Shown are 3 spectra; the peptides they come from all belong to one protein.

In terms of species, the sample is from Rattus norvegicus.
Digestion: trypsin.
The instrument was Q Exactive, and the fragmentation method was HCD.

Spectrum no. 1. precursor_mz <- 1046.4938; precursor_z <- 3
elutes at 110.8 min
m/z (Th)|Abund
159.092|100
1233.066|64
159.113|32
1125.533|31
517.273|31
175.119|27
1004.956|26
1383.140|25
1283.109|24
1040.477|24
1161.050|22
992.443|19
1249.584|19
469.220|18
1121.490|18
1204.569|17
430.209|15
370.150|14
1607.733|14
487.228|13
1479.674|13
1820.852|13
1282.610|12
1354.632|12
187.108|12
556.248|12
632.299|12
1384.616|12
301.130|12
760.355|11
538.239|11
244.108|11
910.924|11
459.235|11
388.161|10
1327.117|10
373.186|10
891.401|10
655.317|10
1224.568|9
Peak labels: 159.092 is immonium W; 1233.066 is y(24) 2+; 159.113 is a(2); 1125.533 is y(21) 2+; 517.273 is y(4); 175.119 is y(1); 1004.956 is y(18) 2+; 1383.140 is y(28) 2+; 1283.109 is y(25) 2+ iso1; 1040.477 is y(19) 2+; 1161.050 is y(22) 2+; 992.443 is y(8); 1249.584 is y(10); 469.220 is b(5)-H2O; 1121.490 is y(9); 1204.569 is y(23) 2+; 430.209 is b(4); 1607.733 is y(13); 487.228 is b(5); 1479.674 is y(12); 1820.852 is y(16); 1282.610 is y(25) 2+; 1354.632 is y(27) 2+; 187.108 is b(2); 556.248 is b(6)-H2O; 632.299 is y(5); 301.130 is int(WGG); 760.355 is y(6); 244.108 is int(WG); 910.924 is y(16) 2+; 459.235 is a(5); 388.161 is int(WGGS); 373.186 is b(3); 891.401 is y(7); 655.317 is b(7)-H2O; 1224.568 is y(24)-NH3 2+
Candidates, best first:
1. SVWGGSVGSAGLAGMGGVQTEKETMQDLNDR (99%)

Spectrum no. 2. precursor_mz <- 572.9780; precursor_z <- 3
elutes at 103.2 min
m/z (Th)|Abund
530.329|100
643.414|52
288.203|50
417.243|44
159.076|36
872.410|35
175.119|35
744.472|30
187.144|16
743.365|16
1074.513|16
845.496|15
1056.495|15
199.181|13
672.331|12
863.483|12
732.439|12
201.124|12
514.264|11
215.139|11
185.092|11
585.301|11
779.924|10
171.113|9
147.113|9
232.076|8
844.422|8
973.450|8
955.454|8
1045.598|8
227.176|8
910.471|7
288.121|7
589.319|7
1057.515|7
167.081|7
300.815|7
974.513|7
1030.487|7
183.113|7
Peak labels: 530.329 is y(4); 643.414 is y(5); 288.203 is y(2); 417.243 is y(3); 159.076 is b(2); 872.410 is b(8); 175.119 is y(1); 744.472 is y(6); 187.144 is int(TL-CO); 743.365 is b(7); 1074.513 is b(10); 845.496 is y(7); 1056.495 is b(10)-H2O; 199.181 is int(LL-CO); 672.331 is b(6); 514.264 is int(EIRD); 215.139 is int(TL); 585.301 is b(11)-H2O 2+; 779.924 is y(13) 2+; 973.450 is b(9); 955.454 is b(9)-H2O; 1045.598 is y(9); 227.176 is int(LL); 288.121 is b(3)
Candidates, best first:
1. SAEIRDAETTLLELR (99%)

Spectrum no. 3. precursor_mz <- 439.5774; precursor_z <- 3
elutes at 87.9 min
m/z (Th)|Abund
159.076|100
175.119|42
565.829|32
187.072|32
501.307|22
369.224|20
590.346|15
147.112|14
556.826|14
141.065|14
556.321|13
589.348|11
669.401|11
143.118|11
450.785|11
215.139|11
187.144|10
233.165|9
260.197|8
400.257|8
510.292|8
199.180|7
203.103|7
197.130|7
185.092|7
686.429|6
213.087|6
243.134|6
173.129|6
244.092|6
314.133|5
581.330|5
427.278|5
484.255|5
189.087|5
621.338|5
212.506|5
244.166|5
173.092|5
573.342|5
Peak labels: 159.076 is a(2); 175.119 is y(1); 565.829 is y(9) 2+; 187.072 is b(2); 501.307 is y(8) 2+; 556.826 is y(9)-H2O 2+; 556.321 is y(4)-NH3; 669.401 is y(5)-NH3; 450.785 is y(7) 2+; 215.139 is int(TL); 187.144 is int(TL-CO); 400.257 is y(6) 2+; 203.103 is int(TT); 197.130 is int(TL-H2O); 185.092 is int(TT-H2O); 686.429 is y(5); 243.134 is int(LE); 427.278 is y(3)-NH3; 573.342 is y(4)
Candidates, best first:
1. DAETTLLELRR (99%)

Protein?
Keratin, type I cytoskeletal 18 (Krt18, Q5BJY9).

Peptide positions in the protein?
SVWGGSVGSAGLAGMGGVQTEKETMQDLNDR (52-82), SAEIRDAETTLLELR (279-293), DAETTLLELRR (284-294).

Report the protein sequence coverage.
Sequence coverage: 47/423 residues, 11%.